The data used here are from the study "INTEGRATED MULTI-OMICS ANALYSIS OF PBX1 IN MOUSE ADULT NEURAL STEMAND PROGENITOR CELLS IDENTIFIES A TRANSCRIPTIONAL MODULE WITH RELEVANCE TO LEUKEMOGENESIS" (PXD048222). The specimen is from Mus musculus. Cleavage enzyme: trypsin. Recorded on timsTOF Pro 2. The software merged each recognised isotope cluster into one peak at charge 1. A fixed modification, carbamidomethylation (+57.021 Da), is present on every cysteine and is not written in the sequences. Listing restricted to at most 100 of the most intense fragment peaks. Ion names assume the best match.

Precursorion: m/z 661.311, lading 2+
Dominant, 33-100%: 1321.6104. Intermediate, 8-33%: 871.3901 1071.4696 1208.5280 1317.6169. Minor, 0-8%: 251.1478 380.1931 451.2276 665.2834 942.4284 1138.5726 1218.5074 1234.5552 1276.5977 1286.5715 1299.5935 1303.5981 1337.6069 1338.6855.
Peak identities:
  1321.61 precursor
  1208.53 y_11
  871.39 y_8
  1071.47 y_10
  451.23 b_4
  942.43 y_9
  380.19 b_3
  251.15 b_2
Proposed sequence: LHEAPDNSEGPR (highly likely)
Formula: C54H84N18O21
Calculated mass: 1320.6058 Da
Matched intensity: 77%
From protein: Microtubule cross-linking factor 2 (Mtcl2, E1U8D0)
Protein's organism: Mus musculus
Order taken from the database: P5-R12